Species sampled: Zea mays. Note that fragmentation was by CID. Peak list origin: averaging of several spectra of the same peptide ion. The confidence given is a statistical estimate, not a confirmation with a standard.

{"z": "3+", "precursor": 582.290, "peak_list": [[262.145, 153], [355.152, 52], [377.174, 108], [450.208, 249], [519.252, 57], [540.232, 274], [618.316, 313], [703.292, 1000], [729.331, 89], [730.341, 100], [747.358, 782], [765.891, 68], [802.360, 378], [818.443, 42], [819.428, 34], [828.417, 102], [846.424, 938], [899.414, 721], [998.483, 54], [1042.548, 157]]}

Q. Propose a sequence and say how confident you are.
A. KDFQVEVPVYYN[Deamidated]SR
Estimated confidence: very high

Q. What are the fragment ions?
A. 262.15 (y2), 377.17 (y3), 450.21 (y7^2+), 519.25 (b4), 540.23 (y4), 618.32 (b5), 703.29 (y5), 730.34 (b6-17), 747.36 (b6), 802.36 (y6), 828.42 (b7-18), 846.42 (b7), 899.41 (y7), 998.48 (y8), 1042.55 (b9)

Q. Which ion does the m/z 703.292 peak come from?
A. What appears at m/z 703.292 is y5, namely the last 5 residues (YYNSR), charge 1+.

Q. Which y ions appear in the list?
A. y2, y3, y4, y5, y6, y7 and y8.

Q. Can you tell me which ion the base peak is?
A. For m/z 703.292, the assignment is y5: the last 5 residues (YYNSR), charge 1+.

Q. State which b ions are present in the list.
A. b4, b5, b6, b7 and b9.